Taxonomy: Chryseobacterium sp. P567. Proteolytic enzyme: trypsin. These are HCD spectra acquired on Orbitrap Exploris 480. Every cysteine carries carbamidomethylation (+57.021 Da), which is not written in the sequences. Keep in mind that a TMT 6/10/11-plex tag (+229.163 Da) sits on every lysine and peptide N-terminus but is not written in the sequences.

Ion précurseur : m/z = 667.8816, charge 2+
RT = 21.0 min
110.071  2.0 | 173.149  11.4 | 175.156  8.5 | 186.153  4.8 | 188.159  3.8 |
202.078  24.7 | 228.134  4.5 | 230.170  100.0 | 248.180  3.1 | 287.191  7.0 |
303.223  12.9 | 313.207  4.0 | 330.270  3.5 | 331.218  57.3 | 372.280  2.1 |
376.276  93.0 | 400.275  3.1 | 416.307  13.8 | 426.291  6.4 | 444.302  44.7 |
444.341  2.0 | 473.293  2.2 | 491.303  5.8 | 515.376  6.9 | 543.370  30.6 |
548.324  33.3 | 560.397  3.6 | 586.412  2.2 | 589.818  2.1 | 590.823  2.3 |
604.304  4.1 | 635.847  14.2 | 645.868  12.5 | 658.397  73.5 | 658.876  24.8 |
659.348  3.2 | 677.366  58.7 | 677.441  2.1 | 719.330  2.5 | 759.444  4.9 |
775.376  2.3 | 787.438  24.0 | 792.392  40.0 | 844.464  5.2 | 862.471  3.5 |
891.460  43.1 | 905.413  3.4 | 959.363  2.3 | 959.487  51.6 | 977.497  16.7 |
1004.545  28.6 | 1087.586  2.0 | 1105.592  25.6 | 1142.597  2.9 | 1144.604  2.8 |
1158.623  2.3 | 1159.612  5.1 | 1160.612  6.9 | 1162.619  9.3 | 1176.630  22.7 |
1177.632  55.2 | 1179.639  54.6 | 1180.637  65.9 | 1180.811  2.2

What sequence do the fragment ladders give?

Precursor record: m/z 667.8816 | charge 2+ | neutral mass 1333.749 Da.

Stepping through the y ions from the C-terminus, beginning from water plus a proton (19.018):
y1 376.276: +357.258 = K(+229.16)
y2 491.303: +115.027 = D
y3 548.324: +57.021 = G
y4 677.366: +129.042 = E
y5 792.392: +115.026 = D
y6 891.460: +99.068 = V
y7 1004.545: +113.085 = L/I
The last y ion falls 330.21 short of MH+, which corresponds to T with the terminal +229.16

For the b series, read from the N-terminus and start from a proton (1.007):
b1 331.218: +330.211 = T with the terminal +229.16
b2 444.302: +113.084 = L/I
b3 543.370: +99.068 = V
b4 658.397: +115.027 = D
b5 787.438: +129.041 = E
b6 844.464: +57.026 = G
b7 959.487: +115.023 = D
From the end of the b ladder to the whole peptide (MH+, less water): 357.26 = K(+229.16)

The matching sequence is TIVDEGDK, which has a calculated mass of 1333.749 Da. The ladders do not distinguish L from I.

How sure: 0.99
Fragment matches: 230.170 cleaved tag; 303.223 a1+; 331.218 b1+; 376.276 y1+; 416.307 a2+; 426.291 b2-H2O+; 444.302 b2+; 473.293 y2-H2O+; 491.303 y2+; 515.376 a3+; 543.370 b3+; 548.324 y3+; 658.397 b4+; 658.876 precursor-H2O++; 677.366 y4+; 759.444 a5+; 787.438 b5+; 792.392 y5+; 844.464 b6+; 891.460 y6+; 959.487 b7+; 1004.545 y7+